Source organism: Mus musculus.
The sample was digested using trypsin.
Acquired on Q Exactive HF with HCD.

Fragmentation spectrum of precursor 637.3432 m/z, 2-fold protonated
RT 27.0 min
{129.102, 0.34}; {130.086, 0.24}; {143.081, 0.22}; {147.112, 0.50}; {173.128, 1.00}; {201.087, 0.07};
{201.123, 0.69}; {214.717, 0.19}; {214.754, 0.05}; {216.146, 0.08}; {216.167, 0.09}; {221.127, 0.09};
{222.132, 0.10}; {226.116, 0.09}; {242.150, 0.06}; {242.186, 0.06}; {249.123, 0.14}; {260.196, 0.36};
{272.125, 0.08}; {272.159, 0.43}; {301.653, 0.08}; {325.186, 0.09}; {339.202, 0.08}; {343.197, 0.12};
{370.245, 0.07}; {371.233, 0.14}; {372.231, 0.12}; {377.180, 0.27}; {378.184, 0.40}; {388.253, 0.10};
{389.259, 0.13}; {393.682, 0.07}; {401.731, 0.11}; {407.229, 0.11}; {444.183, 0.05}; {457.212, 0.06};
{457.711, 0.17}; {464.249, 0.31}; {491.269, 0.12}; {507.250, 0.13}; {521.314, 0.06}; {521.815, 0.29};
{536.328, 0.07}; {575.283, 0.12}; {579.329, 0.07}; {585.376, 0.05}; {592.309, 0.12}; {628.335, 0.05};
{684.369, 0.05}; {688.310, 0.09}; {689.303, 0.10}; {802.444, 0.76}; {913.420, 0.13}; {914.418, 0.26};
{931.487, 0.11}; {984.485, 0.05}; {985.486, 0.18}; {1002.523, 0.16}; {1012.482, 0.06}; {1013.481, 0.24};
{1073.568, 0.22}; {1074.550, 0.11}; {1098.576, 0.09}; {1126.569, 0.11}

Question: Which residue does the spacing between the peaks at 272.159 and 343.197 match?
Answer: The interval measures 71.038 and matches alanine (A), residue mass 71.037.

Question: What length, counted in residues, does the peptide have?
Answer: Number of residues: 12.

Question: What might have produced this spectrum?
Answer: SLAAEPIQGPYK (near certain)

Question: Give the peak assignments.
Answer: y1-H2O 129.102 | y1-NH3 130.086 | internal-AA 143.081 | y1 147.112 | a2 173.128 | internal-AE 201.087 | b2 201.123 | internal-IQ 242.150 | internal-AAE 272.125 | b3 272.159 | b4-H2O 325.186 | internal-PIQ 339.202 | b4 343.197 | y3 407.229 | y4 464.249 | y5-NH3 575.283 | y5 592.309 | precursor-H2O^2 628.335 | y7 802.444 | y8 931.487 | y9 1002.523 | y10 1073.568

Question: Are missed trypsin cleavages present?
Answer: None present.

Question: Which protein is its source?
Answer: Murinoglobulin-1 (Mug1, P28665), residues 193 to 204; number of other genes with the same peptide: 2.